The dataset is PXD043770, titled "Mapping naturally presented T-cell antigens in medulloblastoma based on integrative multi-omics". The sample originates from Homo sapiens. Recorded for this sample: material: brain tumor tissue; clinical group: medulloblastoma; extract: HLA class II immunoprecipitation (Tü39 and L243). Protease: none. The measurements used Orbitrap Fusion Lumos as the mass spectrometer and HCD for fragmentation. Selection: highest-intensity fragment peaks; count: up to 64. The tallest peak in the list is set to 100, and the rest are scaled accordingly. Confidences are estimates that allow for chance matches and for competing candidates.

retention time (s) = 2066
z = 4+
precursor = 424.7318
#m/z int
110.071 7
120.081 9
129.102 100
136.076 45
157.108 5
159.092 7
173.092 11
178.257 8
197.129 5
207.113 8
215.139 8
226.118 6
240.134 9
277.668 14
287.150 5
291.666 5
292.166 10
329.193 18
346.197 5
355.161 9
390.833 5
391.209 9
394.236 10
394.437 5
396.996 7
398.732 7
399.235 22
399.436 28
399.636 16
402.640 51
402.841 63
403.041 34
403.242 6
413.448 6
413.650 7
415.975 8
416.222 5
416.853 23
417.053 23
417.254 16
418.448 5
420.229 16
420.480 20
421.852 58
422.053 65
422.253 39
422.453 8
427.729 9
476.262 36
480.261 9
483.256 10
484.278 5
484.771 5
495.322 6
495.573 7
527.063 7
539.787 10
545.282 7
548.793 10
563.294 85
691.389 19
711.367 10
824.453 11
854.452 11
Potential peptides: {"EKDKVEIYKSFRPG": 0.99}
Elemental formula: C77H122N20O23
Calculated mass: 1694.8992 Da
Mass error: -0.6 ppm
Intensity explained: 34%
Backbone bonds with an ion: 8 of 13
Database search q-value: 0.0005
Taxon: Homo sapiens
Precursor neutral mass: 1694.898 Da
Assigned peaks: y2 173.092, y3 329.193, y4 476.262, y5 563.294, y6 691.389, y6^2 346.197, y7 854.452, y7^2 427.729, y9^2 548.793, y12^3 480.261, y5-H2O 545.282, y9-H2O^2 539.787, b2-H2O 240.134, b3-H2O 355.161, b4-H2O 483.256, b5-H2O^2 291.666, b6-H2O 711.367, b7-H2O 824.453, precursor-H2O^4 420.229, precursor-NH3^4 420.480, internal SFR 391.209, imm F 120.081, imm Y 136.076